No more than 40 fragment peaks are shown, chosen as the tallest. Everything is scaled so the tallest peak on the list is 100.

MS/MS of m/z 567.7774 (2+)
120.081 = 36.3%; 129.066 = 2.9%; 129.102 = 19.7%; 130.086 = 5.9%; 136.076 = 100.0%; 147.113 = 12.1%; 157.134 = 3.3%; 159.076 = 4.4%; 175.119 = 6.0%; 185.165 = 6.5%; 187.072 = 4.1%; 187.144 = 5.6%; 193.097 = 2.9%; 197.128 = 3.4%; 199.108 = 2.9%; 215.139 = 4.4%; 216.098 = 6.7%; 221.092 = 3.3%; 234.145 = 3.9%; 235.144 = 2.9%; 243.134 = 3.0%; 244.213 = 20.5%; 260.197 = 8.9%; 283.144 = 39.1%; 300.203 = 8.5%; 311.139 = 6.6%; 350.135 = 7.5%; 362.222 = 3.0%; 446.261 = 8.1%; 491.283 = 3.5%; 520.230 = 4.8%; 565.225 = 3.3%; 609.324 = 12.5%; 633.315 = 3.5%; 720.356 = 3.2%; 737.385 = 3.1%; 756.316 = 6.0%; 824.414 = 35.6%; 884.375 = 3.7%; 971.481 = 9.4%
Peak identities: 147.11 is y1, 260.20 is y2, 446.26 is y4, 609.32 is y5, 737.39 is y6, 824.41 is y7, 971.48 is y8, 311.14 is b2, 129.10 is y1-H2O, 130.09 is y1-NH3, 720.36 is y6-NH3, 283.14 is a2, 159.08 is internal GE-CO, 187.07 is internal GE, 193.10 is internal YG-CO, 215.14 is internal EL-CO, 216.10 is internal SQ, 221.09 is internal YG, 243.13 is internal EL, 350.14 is internal YGE, 120.08 is F immonium, 136.08 is Y immonium
Leading candidate: YFSQYGELK (high, 99%)
Modifications: none; Chemical formula: C54H75N11O16; Theoretical neutral mass: 1133.5393 Da; Explained intensity: 78%; Cleavages seen: 7 of 8; Organism: Entamoeba histolytica; Neutral mass: 1133.540 Da; Residues whose order the peaks leave open: G6-E7

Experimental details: Source organism: Entamoeba histolytica HM-1:IMSS. Proteins were cut into peptides with trypsin. Mass spectrometer: Orbitrap Fusion Lumos.